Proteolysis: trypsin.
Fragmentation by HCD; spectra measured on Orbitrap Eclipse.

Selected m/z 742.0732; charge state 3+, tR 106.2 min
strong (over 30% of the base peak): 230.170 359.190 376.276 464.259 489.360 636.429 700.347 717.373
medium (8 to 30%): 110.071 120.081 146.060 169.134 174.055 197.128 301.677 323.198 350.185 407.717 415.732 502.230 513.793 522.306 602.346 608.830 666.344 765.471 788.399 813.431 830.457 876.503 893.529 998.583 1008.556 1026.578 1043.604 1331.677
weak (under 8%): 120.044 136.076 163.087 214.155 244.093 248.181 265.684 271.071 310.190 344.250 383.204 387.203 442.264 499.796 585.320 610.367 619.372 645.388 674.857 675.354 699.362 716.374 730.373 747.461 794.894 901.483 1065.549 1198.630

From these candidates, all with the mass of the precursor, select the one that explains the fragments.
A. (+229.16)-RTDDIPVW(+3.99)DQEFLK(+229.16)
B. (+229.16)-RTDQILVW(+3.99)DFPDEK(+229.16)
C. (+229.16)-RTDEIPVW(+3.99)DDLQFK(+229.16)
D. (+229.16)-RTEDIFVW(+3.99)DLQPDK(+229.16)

(+229.16)-RTDDIPVW(+3.99)DQEFLK(+229.16), labeled A.

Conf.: high, 90%
Assigned peaks:
m/z 120.081: immonium F
m/z 169.134: internal-PV-28
m/z 197.128: internal-PV
m/z 230.170: cleaved tag
m/z 244.093: internal-DQ
m/z 301.677: b3^2+
m/z 350.185: b4-18^2+
m/z 359.190: b4^2+
m/z 376.276: y1
m/z 387.203: internal-PVW(+3.99)
m/z 415.732: b5^2+
m/z 464.259: b6^2+
m/z 489.360: y2
m/z 502.230: internal-PVW(+3.99)D
m/z 513.793: b7^2+
m/z 585.320: b3-17
m/z 602.346: b3
m/z 608.830: b8^2+
m/z 636.429: y3
m/z 666.344: b9^2+
m/z 699.362: b4-18
m/z 700.347: b4-17
m/z 717.373: b4
m/z 730.373: b10^2+
m/z 747.461: y4-18
m/z 765.471: y4
m/z 794.894: b11^2+
m/z 813.431: b5-17
m/z 830.457: b5
m/z 876.503: y5-17
m/z 893.529: y5
m/z 998.583: a7
m/z 1008.556: y6
m/z 1026.578: b7
m/z 1198.630: y7
m/z 1331.677: b9